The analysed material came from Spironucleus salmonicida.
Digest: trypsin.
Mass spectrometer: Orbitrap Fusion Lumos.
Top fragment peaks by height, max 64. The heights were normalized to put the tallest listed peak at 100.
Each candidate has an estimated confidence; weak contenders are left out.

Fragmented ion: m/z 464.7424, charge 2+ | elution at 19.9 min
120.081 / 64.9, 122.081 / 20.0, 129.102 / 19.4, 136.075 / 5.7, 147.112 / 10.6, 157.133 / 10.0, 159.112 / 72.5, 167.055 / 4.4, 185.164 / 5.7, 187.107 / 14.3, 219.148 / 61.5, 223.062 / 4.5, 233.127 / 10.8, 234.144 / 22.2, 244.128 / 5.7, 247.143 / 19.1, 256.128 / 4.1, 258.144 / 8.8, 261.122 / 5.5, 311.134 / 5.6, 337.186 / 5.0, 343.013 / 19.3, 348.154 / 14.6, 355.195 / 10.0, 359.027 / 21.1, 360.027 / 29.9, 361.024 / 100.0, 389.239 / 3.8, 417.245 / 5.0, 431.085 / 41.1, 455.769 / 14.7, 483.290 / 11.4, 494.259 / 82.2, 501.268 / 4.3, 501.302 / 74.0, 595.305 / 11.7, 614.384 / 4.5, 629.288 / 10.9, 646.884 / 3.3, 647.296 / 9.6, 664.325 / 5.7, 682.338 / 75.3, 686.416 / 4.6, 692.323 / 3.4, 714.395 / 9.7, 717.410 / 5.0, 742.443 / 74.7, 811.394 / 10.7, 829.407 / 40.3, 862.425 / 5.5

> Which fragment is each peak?
494.259: y4+, 682.338: y6+, 120.081: immonium F, 219.148: a2+, 829.407: y7+, 234.144: y2+, 129.102: y1-H2O+, 247.143: b2+, 348.154: int(PYS), 595.305: y5+, 811.394: y7-H2O+, 147.112: y1+, 136.075: immonium Y, 664.325: y6-H2O+

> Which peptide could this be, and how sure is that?
1) VFSTPYSK 0.99

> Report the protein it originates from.
Uncharacterized protein (SS50377_14987, V6LVX2), residues 499 to 506.

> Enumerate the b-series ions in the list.
b2.

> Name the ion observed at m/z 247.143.
Peak m/z 247.143 -> b2+: the first 2 residues (VF), charge 1+.